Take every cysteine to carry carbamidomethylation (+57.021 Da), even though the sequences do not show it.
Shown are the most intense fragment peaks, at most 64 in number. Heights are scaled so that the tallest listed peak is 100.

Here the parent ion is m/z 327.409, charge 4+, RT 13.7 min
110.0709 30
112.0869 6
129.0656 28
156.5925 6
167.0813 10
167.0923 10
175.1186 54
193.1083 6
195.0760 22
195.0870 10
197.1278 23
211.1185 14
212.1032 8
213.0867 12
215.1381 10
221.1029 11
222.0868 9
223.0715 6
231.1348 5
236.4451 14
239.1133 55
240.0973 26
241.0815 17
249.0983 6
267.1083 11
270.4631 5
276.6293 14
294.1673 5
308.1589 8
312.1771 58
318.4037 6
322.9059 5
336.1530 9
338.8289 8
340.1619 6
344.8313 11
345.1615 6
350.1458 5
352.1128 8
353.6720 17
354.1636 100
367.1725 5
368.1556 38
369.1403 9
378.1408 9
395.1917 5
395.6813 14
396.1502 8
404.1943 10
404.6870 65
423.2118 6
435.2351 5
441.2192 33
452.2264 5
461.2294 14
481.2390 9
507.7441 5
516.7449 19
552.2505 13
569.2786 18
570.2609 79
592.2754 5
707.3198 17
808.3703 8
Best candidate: QQELTHQ(+0.98)EHR [99%]
Monoisotopic mass: 1305.6062 Da
Backbone bonds with an ion: 7 of 9
Protein match: Vinculin (VCL, P18206)
Position in protein: 179-188
Organism: Homo sapiens
Measured neutral mass: 1305.607 Da
Residues whose order the peaks leave open: Q1-E3
Annotated peaks: 110.0709 H immonium, 112.0869 R-NH3 immonium, 156.5925 y2++, 175.1186 y1, 197.1278 int(LT-H2O), 215.1381 int(LT), 236.4451 y5+++, 239.1133 b2-H2O, 240.0973 b2-NH3, 267.1083 int(HQ(+0.98)), 276.6293 y4-H2O++, 294.1673 y2-H2O, 312.1771 y2, 322.9059 p-H2O++++, 345.1615 y5-H2O++, 354.1636 y5++, 368.1556 b3-H2O, 369.1403 b3-NH3, 378.1408 int(HQ(+0.98)E-H2O), 395.6813 y6-H2O++, 396.1502 int(HQ(+0.98)E), 404.6870 y6++, 423.2118 y3-H2O, 441.2192 y3, 452.2264 y7-H2O++, 461.2294 y7++, 481.2390 b4-H2O, 516.7449 y8-H2O++, 552.2505 y4-H2O, 570.2609 y4, 707.3198 y5, 808.3703 y6

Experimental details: Organism(s): Homo sapiens. Experimental condition: clinical group: histologically normal; time: adult; material: platelets; extract: SDS-PAGE gel protein fractionation; method: gel fractionation, LTQ Orbitrap Elite; fraction: 04. The peptides result from digestion with trypsin. The spectra were recorded with HCD fragmentation.